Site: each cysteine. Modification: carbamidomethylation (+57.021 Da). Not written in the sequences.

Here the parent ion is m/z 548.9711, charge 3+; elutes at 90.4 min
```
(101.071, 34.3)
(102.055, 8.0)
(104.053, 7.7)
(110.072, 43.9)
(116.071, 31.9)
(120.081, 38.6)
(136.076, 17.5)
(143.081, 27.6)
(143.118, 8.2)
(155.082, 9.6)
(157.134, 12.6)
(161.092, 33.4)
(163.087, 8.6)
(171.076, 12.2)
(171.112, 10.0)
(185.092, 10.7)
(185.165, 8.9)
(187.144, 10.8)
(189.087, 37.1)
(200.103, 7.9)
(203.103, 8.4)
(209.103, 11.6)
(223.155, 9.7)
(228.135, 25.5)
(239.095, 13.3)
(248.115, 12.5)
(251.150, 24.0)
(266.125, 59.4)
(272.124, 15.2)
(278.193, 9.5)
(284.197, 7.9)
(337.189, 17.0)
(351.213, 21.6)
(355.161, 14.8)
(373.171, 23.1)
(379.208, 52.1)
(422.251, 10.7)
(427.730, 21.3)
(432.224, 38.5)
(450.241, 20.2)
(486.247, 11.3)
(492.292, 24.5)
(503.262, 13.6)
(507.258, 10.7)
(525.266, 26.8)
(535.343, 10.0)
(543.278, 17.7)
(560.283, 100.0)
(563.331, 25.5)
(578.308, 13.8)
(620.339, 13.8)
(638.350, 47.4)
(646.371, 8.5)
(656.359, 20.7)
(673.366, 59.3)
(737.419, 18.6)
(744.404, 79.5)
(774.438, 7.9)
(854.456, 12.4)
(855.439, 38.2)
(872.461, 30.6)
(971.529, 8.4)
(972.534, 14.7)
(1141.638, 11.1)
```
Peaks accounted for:
m/z 432.224: y3
m/z 503.262: y4
m/z 560.283: y5
m/z 673.366: y6
m/z 337.189: y6^2
m/z 744.404: y7
m/z 872.461: y8
m/z 971.529: y9
m/z 1141.638: y11
m/z 189.087: b2
m/z 972.534: b10
m/z 855.439: y8-NH3
m/z 171.076: b2-H2O
m/z 272.124: b3-H2O
m/z 373.171: b4-H2O
m/z 543.278: b6-H2O
m/z 656.359: b7-H2O
m/z 161.092: a2
m/z 143.118: int. IG-CO
m/z 171.112: int. IG
m/z 185.092: int. TT-H2O
m/z 200.103: int. QA
m/z 203.103: int. TT
m/z 209.103: int. AH
m/z 223.155: int. HL-CO
m/z 228.135: int. VQ
m/z 251.150: int. HL
m/z 266.125: int. GAH
m/z 284.197: int. IGL
m/z 379.208: int. LGAH
m/z 101.071: imm(Q)
m/z 110.072: imm(H)
m/z 136.076: imm(Y)
Possible peptides:
1. STTTIGLVQALGAHLY (0.99)
Mods: none; Chemical formula: C74H121N19O23; Mass error: +1.9 ppm; Explained intensity: 63%; Bonds covered: 9 of 15; Source protein: C-1-tetrahydrofolate synthase, cytoplasmic (MTHFD1, P11586); Organism: Homo sapiens; Observed mass: 1643.891 Da

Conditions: Sample source (organism): Homo sapiens. The sample: extract: whole proteome; method: triplex SILAC (light/medium/heavy), basic reversed-phase fractionation, Q Exactive; silac mix: light DMSO, medium lenalidomide 1 uM, heavy lenalidomide 10 uM; fraction: 02. The spectra were recorded with HCD fragmentation.